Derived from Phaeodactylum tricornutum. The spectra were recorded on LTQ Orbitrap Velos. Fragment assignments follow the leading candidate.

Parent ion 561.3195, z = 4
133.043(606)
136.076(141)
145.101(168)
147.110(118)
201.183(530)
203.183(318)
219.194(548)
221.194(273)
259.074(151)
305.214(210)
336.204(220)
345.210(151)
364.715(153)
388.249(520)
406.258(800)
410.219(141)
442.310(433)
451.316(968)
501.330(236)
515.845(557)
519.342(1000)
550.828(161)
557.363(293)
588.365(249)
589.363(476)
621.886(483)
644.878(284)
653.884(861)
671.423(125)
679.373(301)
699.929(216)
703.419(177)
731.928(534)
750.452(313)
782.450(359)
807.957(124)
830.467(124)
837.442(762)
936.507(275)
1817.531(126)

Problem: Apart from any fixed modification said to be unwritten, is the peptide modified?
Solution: Yes, report an iTRAQ 8-plex tag on the N-terminus, carbamidomethylation on C3, oxidation on M8, an iTRAQ 8-plex tag on K10 and an iTRAQ 8-plex tag on K11.

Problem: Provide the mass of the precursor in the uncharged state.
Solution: M = (m/z − 1.00728) × 4 = 2241.249 Da.

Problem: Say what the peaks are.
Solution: y1+ +K[+304.2054] = 451.316; y2++ +K[+304.2054] = 442.310; y3++ +F = 515.845; y4++ +M[+15.9949] = 589.363; y5++ +E = 653.884; y6++ +V = 703.419; y7++ +G = 731.928; y8++ +T = 782.450; b1+ +[+304.2054]-T = 406.258; b2+ +I = 519.342; b3+ +C[+57.0215] = 679.373; b5+ +TG = 837.442; b6+ +V = 936.507; y4-CH4SO++ = 557.363; y5-CH4SO++ = 621.886; y5-H2O++ = 644.878; y6-CH4SO++ = 671.423; y7-CH4SO++ = 699.929; y8-CH4SO++ = 750.452; b2-H2O+ = 501.330; imm. C(cam) = 133.043; tag ion = 305.214

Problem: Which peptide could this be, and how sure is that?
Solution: [+304.2054]-TIC[+57.0215]TGVEM[+15.9949]FK[+304.2054]K[+304.2054]
Est. probability: 0.99

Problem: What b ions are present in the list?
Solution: b1, b2, b3, b5 and b6.

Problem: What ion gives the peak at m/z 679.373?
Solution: The m/z 679.373 peak is b3+, meaning the first 3 residues (TIC), charge 1+.

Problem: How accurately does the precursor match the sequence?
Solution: Referenced to the computed m/z of 561.3230, the error is -6.2 ppm.

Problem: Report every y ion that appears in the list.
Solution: y1, y2, y3, y4, y5, y6, y7 and y8.